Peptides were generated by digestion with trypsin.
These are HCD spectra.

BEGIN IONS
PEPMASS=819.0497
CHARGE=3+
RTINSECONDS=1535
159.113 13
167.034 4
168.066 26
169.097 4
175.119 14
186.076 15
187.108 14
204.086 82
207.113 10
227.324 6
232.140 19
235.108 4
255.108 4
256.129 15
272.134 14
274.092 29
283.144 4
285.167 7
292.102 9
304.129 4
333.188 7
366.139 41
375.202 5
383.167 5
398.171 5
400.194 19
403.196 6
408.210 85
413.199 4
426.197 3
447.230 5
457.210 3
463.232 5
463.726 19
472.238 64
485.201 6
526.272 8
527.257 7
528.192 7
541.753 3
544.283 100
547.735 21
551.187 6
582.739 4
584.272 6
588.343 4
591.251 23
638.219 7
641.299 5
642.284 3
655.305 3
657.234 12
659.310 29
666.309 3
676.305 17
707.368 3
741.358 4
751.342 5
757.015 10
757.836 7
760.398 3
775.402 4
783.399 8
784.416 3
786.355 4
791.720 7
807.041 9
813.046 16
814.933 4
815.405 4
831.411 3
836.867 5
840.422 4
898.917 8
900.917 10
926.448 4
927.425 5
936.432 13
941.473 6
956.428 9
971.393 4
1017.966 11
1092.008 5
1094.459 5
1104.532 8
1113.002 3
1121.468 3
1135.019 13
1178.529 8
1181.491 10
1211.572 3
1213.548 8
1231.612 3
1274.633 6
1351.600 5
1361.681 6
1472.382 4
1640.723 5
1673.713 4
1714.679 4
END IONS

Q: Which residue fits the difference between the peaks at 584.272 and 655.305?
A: They sit 71.033 apart, and that matches alanine (A) (residue mass 71.037).

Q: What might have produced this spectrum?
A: VSSFYAKGTYGLSC(triox)QRDPNTGR (90%)

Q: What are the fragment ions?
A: [(159.11, "a2+"), (169.10, "b2-H2O+"), (175.12, "y1+"), (187.11, "b2+"), (207.11, "int. SF-CO"), (232.14, "y2+"), (235.11, "int. SF"), (256.13, "b3-H2O+"), (272.13, "int. RD"), (285.17, "int. QR"), (333.19, "y3+"), (398.17, "int. SFY"), (400.19, "int. QRD"), (403.20, "b4-H2O+"), (408.21, "y7++"), (447.23, "y4+"), (463.23, "y8-H2O++"), (463.73, "y8-NH3++"), (472.24, "y8++"), (485.20, "int. SSFY"), (526.27, "y5-H2O+"), (527.26, "y5-NH3+"), (544.28, "y5+"), (547.74, "y9++"), (551.19, "int. C(triox)QRD"), (582.74, "y10-NH3++"), (584.27, "b5+"), (591.25, "y10++"), (641.30, "y6-H2O+"), (642.28, "y6-NH3+"), (655.31, "b6+"), (659.31, "y6+"), (676.31, "y12++"), (757.02, "y20+++"), (757.84, "y13++"), (783.40, "b7+"), (813.05, "p-H2O+++"), (815.41, "y7+"), (836.87, "y15++"), (840.42, "b8+"), (898.92, "b16++"), (900.92, "y16++"), (926.45, "y8-NH3+"), (927.43, "y17-H2O++"), (936.43, "y17++"), (941.47, "b9+"), (956.43, "b17++"), (1017.97, "y18++"), (1094.46, "y9+"), (1104.53, "b10+"), (1135.02, "y20++"), (1178.53, "y21++"), (1181.49, "y10+"), (1274.63, "b12+"), (1351.60, "y12+"), (1361.68, "b13+"), (1640.72, "b15+")]